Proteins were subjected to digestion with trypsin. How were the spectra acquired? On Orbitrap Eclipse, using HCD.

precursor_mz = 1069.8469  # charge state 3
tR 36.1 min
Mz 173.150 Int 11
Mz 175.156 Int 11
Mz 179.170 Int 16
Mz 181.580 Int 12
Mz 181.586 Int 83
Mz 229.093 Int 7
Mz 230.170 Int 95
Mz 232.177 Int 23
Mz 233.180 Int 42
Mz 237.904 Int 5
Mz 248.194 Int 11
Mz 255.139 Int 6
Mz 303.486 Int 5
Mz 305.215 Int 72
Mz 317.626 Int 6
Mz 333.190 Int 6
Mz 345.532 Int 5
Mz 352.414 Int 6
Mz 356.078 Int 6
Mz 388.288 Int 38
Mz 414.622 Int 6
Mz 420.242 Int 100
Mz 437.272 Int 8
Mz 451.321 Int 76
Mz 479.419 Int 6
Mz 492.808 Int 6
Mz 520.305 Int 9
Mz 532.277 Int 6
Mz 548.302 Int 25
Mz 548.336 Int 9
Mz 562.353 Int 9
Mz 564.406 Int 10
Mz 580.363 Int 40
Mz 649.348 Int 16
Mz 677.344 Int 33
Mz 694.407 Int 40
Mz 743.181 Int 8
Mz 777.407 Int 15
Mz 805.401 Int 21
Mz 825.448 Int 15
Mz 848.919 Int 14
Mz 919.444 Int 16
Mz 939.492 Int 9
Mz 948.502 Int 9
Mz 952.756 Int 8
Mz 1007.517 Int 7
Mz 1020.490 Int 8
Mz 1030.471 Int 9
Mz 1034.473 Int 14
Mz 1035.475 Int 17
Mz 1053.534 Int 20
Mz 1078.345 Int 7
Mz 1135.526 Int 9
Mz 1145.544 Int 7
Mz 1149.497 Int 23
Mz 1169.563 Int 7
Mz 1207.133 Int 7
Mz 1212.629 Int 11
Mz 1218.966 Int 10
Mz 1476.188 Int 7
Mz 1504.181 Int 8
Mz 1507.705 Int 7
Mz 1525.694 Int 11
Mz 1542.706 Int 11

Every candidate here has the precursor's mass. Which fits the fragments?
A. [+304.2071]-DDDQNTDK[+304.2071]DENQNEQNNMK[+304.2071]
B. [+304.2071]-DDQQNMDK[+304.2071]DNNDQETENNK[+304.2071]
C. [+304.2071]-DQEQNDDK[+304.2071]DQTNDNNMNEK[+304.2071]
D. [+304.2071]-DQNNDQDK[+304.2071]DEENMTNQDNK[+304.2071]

C, that is, [+304.2071]-DQEQNDDK[+304.2071]DQTNDNNMNEK[+304.2071].

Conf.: 99%
Fragment ions:
229.09: int. NN
305.22: cleaved tag
420.24: b1+
451.32: y1+
520.31: a2+
548.30: b2+
548.34: int. DK[+304.2071]
562.35: y2-H2O+
580.36: y2+
649.35: a3+
677.34: b3+
694.41: y3+
777.41: a4+
805.40: b4+
825.45: y4+
848.92: b9++
919.44: b5+
939.49: y5+
1020.49: b12++
1034.47: b6+
1035.48: b6+ M+1
1053.53: y6+
1149.50: b7+